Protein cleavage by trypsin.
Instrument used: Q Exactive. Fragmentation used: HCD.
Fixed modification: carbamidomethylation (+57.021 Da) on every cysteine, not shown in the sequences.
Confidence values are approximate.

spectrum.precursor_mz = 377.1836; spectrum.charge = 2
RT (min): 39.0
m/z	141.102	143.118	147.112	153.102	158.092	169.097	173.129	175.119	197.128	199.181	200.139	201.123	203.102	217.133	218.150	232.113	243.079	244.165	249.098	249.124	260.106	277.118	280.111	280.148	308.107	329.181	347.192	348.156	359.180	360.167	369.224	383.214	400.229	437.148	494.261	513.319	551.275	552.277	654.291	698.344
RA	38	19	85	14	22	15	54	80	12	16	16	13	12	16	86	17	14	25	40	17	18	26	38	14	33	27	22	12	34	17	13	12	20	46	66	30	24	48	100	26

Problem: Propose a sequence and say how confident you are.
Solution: MAGFEAK
Match probability: 98%
Runners-up: none found

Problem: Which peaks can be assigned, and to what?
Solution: 147.11: y1, 200.14: y2-H2O, 201.12: y2-NH3, 218.15: y2, 232.11: a3, 260.11: b3, 329.18: y3-H2O, 347.19: y3, 348.16: internal FEA, 494.26: y4

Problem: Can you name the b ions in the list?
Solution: b3.

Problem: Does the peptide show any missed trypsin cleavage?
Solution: None present.

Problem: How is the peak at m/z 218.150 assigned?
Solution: m/z: 218.150 | Ion: y2 | Description: the last 2 residues (AK), charge 1+